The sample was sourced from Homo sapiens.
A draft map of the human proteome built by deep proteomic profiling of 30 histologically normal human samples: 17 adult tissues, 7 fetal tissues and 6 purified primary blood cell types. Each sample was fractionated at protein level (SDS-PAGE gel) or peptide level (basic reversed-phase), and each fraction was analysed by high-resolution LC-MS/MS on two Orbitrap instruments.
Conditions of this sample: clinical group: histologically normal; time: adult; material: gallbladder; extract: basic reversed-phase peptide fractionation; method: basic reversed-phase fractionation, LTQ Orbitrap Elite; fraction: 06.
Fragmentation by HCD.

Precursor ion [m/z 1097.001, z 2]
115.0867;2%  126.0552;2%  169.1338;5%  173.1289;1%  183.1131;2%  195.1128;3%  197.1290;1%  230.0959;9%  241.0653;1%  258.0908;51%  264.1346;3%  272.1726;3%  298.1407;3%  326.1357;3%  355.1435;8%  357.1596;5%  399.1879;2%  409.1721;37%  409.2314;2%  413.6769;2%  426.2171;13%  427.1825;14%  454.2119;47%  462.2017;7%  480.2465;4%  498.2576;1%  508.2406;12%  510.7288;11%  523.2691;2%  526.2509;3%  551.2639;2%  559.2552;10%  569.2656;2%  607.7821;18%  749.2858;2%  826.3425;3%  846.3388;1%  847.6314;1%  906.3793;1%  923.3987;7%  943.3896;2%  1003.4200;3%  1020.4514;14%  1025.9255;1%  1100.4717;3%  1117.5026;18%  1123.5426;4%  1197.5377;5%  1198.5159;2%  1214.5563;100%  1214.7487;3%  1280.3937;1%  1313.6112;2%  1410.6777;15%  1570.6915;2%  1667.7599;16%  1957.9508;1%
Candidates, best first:
1) [Gln->pyro-Glu]-QDVTVPC[Carbamidomethyl]PVPPPPPC[Carbamidomethyl]C[Carbamidomethyl]HPR - 90%
Chemical formula: C95H145N27O27S3
Share of listed intensity explained: 86%
Backbone bonds with an ion: 12 of 18
Precursor neutral mass: 2191.987 Da
Residues whose order the peaks leave open: Q1-V3, P6-C7, P8-V9, P14-C15, P18-R19
Ions assigned: 1214.56 y10 | 258.09 internal-PC[Carbamidomethyl] | 454.21 internal-VPC[Carbamidomethyl]P | 409.17 b4-H2O | 1117.50 y9 | 607.78 y10^2 | 1667.76 y14 | 1410.68 y12 | 1020.45 y8 | 427.18 b4 | 508.24 b5-H2O | 559.26 y9^2 | 230.10 internal-PC[Carbamidomethyl]-CO | 355.14 internal-PC[Carbamidomethyl]P | 923.40 y7 | 357.16 internal-VPC[Carbamidomethyl] | 169.13 internal-VP-CO | 1197.54 y10-NH3 | 195.11 internal-PP | 1003.42 y8-NH3 | 526.25 b5 | 326.14 b3 | 272.17 y2 | 1100.47 y9-NH3 | 826.34 y6 | 298.14 a3 | 551.26 internal-PC[Carbamidomethyl]PVP | 399.19 a4 | 409.23 y3 | 749.29 internal-PPPC[Carbamidomethyl]C[Carbamidomethyl]H | 569.27 y4 | 197.13 internal-VP | 498.26 a5 | 906.38 y7-NH3